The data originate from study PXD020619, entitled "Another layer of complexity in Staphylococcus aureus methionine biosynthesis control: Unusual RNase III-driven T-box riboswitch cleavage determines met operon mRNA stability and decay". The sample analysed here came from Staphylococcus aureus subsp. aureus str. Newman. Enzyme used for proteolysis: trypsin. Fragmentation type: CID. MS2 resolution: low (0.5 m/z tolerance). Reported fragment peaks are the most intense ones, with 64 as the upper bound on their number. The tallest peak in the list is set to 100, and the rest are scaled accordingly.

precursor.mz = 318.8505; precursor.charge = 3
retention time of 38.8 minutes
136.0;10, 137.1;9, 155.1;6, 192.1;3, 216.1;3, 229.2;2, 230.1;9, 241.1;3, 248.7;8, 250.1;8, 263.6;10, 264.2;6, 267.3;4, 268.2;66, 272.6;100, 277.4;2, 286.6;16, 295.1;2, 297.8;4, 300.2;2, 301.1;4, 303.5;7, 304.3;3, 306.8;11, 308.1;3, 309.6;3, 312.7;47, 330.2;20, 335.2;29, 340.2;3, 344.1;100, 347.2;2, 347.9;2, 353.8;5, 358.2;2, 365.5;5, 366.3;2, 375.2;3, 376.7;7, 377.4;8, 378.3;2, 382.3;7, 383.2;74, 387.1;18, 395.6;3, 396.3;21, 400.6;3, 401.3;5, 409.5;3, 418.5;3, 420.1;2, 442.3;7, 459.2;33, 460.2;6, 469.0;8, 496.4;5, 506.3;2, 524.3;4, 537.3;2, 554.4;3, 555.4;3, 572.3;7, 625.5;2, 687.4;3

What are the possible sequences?
YR(+10)ELDLK(+8) (confident)

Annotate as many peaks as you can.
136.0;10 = immonium Y, 137.1;9 = ?, 155.1;6 = y1, 192.1;3 = ?, 216.1;3 = ?, 229.2;2 = ?, 230.1;9 = b3++, 241.1;3 = ?, 248.7;8 = y4++, 250.1;8 = y2-H2O, 263.6;10 = ?, 264.2;6 = ?, 267.3;4 = ?, 268.2;66 = y2, 272.6;100 = ?, 277.4;2 = ?, 286.6;16 = b4++, 295.1;2 = ?, 297.8;4 = ?, 300.2;2 = ?, 301.1;4 = ?, 303.5;7 = ?, 304.3;3 = ?, 306.8;11 = ?, 308.1;3 = ?, 309.6;3 = ?, 312.7;47 = ?, 330.2;20 = b2, 335.2;29 = b5-H2O++, 340.2;3 = ?, 344.1;100 = b5++, 347.2;2 = ?, 347.9;2 = ?, 353.8;5 = ?, 358.2;2 = ?, 365.5;5 = ?, 366.3;2 = ?, 375.2;3 = ?, 376.7;7 = ?, 377.4;8 = ?, 378.3;2 = ?, 382.3;7 = ?, 383.2;74 = y3, 387.1;18 = ?, 395.6;3 = ?, 396.3;21 = y6++, 400.6;3 = ?, 401.3;5 = ?, 409.5;3 = ?, 418.5;3 = ?, 420.1;2 = ?, 442.3;7 = ?, 459.2;33 = b3, 460.2;6 = b3 isotope, 469.0;8 = ?, 496.4;5 = y4, 506.3;2 = ?, 524.3;4 = ?, 537.3;2 = ?, 554.4;3 = ?, 555.4;3 = ?, 572.3;7 = b4, 625.5;2 = ?, 687.4;3 = b5

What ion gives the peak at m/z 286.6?
The peak at m/z 286.6 comes from b4++, that is, the first 4 residues (YREL), charge 2+.

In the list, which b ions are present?
b2, b3, b4 and b5.

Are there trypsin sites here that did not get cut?
The peptide contains none.